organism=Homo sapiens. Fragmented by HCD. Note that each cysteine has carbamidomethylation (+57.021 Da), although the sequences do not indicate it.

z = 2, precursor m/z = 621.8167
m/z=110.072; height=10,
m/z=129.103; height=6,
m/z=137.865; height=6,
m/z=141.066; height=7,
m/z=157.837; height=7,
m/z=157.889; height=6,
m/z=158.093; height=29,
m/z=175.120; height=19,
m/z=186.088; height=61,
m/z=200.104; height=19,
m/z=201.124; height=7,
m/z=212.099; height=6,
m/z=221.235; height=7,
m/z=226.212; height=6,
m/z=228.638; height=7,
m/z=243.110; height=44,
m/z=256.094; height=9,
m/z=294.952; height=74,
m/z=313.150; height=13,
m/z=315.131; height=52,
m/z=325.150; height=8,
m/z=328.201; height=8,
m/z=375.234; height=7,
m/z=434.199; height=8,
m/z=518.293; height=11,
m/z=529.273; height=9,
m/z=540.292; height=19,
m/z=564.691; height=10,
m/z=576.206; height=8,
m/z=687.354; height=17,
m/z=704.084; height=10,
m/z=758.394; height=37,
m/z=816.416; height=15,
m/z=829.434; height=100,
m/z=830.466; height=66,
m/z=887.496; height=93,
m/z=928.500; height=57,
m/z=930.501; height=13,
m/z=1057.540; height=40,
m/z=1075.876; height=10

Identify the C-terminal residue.
R (arginine).

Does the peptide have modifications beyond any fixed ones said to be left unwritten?
No, none.

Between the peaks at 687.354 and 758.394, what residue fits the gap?
The peaks are 71.040 apart, matching alanine (A) with residue mass 71.037.

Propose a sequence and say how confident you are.
NAEVAAFHLDR 99%

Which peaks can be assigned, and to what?
110.072: H immonium, 158.093: a2, 175.120: y1, 186.088: b2, 315.131: b3, 529.273: y9 2+, 540.292: y4, 687.354: y5, 758.394: y6, 829.434: y7, 928.500: y8, 1057.540: y9

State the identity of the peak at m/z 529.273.
m/z 529.273 is labelled y9 2+, which refers to the last 9 residues (EVAAFHLDR), charge 2+.